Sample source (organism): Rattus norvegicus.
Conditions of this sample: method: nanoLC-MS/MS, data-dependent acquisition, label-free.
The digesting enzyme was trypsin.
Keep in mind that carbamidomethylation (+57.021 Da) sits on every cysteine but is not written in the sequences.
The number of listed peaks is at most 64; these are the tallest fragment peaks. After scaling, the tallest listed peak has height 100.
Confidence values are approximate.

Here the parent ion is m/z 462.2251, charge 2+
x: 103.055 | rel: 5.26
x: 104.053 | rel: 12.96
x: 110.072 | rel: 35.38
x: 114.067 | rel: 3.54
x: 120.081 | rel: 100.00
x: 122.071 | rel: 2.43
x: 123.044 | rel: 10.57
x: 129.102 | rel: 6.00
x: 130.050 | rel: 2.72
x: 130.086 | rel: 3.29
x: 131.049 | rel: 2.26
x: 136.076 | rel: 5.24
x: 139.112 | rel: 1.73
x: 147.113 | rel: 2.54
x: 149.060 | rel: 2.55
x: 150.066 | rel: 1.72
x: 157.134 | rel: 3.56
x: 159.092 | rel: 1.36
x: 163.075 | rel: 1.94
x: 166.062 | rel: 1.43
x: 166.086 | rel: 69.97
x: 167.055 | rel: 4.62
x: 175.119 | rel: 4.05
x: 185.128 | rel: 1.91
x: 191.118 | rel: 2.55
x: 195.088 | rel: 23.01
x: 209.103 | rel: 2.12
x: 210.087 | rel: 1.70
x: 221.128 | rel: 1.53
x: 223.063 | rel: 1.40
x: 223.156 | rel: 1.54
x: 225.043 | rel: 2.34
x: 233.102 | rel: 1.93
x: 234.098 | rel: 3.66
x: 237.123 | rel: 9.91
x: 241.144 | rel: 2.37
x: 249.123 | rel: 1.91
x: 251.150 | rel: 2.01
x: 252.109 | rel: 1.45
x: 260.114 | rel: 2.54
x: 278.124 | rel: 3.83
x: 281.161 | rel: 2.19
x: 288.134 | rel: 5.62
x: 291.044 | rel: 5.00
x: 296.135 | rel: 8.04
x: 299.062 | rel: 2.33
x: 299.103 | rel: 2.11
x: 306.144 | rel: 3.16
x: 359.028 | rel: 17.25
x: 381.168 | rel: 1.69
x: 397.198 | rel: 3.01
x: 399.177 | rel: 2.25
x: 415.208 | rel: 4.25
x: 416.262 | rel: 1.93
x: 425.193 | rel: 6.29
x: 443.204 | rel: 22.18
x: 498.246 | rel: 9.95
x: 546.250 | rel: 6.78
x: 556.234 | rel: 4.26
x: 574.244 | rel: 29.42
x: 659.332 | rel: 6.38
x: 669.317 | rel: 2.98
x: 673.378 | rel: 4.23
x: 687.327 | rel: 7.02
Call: HGTFMLAF
Conf.: 0.99
PTMs: none
Formula: C44H62N10O10S
Theoretical neutral mass: 922.4371 Da
Precursor mass error: -1.6 ppm
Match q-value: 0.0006
Precursor neutral mass: 922.436 Da
Order not shown by the fragments: H1-G2
Fragment assignments:
166.086	y1
237.123	y2
195.088	b2
296.135	b3
443.204	b4
574.244	b5
687.327	b6
278.124	b3-H2O
425.193	b4-H2O
556.234	b5-H2O
669.317	b6-H2O
415.208	a4
546.250	a5
659.332	a6
157.134	int. LA-CO
185.128	int. LA
221.128	int. TF-CO
249.123	int. TF
288.134	int. GTF-H2O
306.144	int. GTF
104.053	M immonium
110.072	H immonium
120.081	F immonium